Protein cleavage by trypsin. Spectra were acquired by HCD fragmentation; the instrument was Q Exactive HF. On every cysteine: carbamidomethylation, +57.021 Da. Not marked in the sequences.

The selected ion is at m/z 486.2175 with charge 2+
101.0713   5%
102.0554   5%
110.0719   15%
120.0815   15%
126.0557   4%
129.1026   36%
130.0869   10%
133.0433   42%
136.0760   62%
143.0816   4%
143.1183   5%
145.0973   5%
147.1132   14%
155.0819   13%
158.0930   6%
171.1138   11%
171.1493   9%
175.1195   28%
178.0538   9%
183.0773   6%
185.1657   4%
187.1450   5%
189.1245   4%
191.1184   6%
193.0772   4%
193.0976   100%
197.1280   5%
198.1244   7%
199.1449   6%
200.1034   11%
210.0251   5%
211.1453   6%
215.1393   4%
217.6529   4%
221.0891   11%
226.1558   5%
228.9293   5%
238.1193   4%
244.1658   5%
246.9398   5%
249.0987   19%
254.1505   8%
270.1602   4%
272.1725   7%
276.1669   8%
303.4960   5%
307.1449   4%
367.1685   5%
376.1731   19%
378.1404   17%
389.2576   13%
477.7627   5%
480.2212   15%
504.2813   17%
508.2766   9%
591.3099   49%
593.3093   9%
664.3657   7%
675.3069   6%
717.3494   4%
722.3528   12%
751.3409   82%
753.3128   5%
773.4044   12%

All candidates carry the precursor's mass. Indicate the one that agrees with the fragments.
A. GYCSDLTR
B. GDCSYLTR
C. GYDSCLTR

GYCSDLTR, labeled A. Series b and y, matched ions: 8 for A, 3 for B and 6 for C.

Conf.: 95%
Ion assignments:
133.0433 → imm C(cam)
136.0760 → imm Y
158.0930 → y1-NH3
175.1195 → y1
187.1450 → internal LT-CO
193.0976 → a2
197.1280 → internal LT-H2O
215.1393 → internal LT
221.0891 → b2
276.1669 → y2
367.1685 → y6-H2O²⁺
376.1731 → y6²⁺
389.2576 → y3
504.2813 → y4
591.3099 → y5
751.3409 → y6